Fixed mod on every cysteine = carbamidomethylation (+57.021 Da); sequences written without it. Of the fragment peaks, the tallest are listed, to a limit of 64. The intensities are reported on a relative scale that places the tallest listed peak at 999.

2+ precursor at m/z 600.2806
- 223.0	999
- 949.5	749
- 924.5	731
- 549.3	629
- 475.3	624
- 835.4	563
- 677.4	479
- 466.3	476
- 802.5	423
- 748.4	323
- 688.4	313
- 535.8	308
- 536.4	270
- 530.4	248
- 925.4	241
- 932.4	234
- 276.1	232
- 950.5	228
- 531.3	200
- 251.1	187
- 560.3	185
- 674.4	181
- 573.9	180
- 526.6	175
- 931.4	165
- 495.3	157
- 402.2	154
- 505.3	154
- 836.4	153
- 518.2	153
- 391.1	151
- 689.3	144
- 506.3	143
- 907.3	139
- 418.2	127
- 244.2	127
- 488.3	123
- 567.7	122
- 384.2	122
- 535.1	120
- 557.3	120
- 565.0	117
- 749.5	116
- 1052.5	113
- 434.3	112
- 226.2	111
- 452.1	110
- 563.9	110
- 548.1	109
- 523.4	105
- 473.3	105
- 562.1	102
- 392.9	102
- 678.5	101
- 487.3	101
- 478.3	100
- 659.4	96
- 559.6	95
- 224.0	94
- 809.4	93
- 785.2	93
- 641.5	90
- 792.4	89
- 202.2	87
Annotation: a2 at 223.0, b2 at 251.1, y2 at 276.1, y3 at 391.1, y8^2+ at 418.2, b4-H2O at 434.3, b4 at 452.1, y9^2+ at 475.3, a5 at 495.3, b5-H2O at 505.3, y5 at 549.3, y6-H2O at 659.4, y6 at 677.4, y6 iso1 at 678.5, y7 at 748.4, y7 iso1 at 749.5, b8-NH3 at 792.4, b8 at 809.4, y8 at 835.4, y8 iso1 at 836.4, b9 at 924.5, b9 iso1 at 925.4, y9-H2O at 931.4, y9 at 949.5, y9 iso1 at 950.5, b10 at 1052.5
Plausible peptides: {"SYNSAKSADKE": "99%"}
PTMs: none | Formula: C49H78N14O21 | Theoretical neutral mass: 1198.5466 Da | Mass error: +0.0 ppm | Intensity explained: 56% | Taxon: Schizosaccharomyces pombe | Precursor neutral mass: 1198.547 Da

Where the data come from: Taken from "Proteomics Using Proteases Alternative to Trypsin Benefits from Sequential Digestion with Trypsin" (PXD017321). The material is from Schizosaccharomyces pombe OY26. Sample conditions: strain: oy26; material: whole cell lysate; extract: in-gel digest with GluC. Proteolysis was carried out with Glu-C. Acquired on LTQ Orbitrap Elite with CID. Low-resolution MS/MS; allow 0.5 m/z on fragment masses.